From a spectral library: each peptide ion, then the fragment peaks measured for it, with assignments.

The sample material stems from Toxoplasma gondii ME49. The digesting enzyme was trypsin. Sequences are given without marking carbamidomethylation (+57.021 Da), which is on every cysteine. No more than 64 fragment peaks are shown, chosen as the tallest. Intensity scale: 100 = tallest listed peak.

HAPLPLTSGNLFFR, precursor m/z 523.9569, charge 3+
[159.091, 15] [169.097, 9](internal-AP) [169.133, 7] [175.118, 21](y1)
[181.108, 15](a2) [201.123, 8] [209.103, 28](b2) [211.144, 9](internal-PL)
[258.649, 33](b5^2) [259.103, 6](internal-SGN) [271.127, 6] [288.192, 10]
[294.181, 9](internal-PLT-18) [298.156, 7] [312.190, 6](internal-PLT) [315.192, 9](b6^2)
[319.143, 7] [322.187, 13](y2) [356.710, 10](b7-18^2) [391.223, 12]
[391.245, 9](a4) [419.239, 100](b4) [421.280, 9](internal-PLPL) [440.318, 7]
[451.743, 7] [454.385, 7] [459.794, 6] [469.255, 28](y3)
[480.265, 11] [486.268, 11] [487.755, 22] [487.832, 8]
[488.592, 7] [496.747, 7] [505.757, 30] [505.942, 6]
[507.796, 12] [512.276, 13] [514.755, 15] [517.952, 12](p-18^3)
[518.503, 8] [520.483, 11] [541.292, 10] [558.794, 6]
[567.308, 17](y10-18^2) [582.337, 10](y4) [585.292, 9] [599.317, 6]
[622.338, 9] [629.376, 44](b6) [672.373, 6](y12-18^2) [672.818, 7]
[696.382, 14](y5) [711.347, 7] [712.411, 8](b7-18) [730.424, 8](b7)
[753.403, 57](y6) [764.368, 7] [836.460, 9] [840.436, 36](y7)
[850.451, 6] [905.464, 11] [909.853, 12] [941.484, 44](y8)
Estimated confidence: 99%